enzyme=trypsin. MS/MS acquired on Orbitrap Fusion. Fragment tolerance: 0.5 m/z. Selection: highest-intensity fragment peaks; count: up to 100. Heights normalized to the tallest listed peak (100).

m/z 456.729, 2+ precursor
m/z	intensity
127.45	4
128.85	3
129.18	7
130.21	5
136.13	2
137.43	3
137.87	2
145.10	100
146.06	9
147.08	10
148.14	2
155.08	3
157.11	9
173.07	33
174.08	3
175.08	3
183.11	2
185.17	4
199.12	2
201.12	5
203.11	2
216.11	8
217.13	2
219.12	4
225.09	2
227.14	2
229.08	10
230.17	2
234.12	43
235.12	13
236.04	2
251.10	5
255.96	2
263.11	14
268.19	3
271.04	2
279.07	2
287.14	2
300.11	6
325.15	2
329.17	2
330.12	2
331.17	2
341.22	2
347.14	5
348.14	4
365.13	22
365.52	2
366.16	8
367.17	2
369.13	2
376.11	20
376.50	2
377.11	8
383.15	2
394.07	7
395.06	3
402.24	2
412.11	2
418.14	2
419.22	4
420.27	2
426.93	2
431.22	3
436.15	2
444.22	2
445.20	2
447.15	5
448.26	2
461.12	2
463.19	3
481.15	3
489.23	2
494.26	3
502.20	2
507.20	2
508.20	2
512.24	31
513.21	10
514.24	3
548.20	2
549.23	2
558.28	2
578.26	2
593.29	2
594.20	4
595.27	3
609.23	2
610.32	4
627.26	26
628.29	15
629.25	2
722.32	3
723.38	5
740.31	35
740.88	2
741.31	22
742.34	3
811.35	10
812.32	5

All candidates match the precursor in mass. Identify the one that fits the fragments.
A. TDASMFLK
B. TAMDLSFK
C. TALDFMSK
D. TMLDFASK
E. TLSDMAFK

It's C: TALDFMSK.

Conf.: near certain, 99%
Peaks accounted for: 145.10 is a(2) | 147.08 is y(1) | 155.08 is b(2)-H2O | 173.07 is b(2) | 216.11 is y(2)-H2O | 234.12 is y(2) | 268.19 is b(3)-H2O | 347.14 is y(3)-H2O | 365.13 is y(3) | 494.26 is y(4)-H2O | 512.24 is y(4) | 513.21 is y(4) 13C | 548.20 is b(5) | 627.26 is y(5) | 722.32 is y(6)-H2O | 740.31 is y(6) | 811.35 is y(7) | 812.32 is y(7) 13C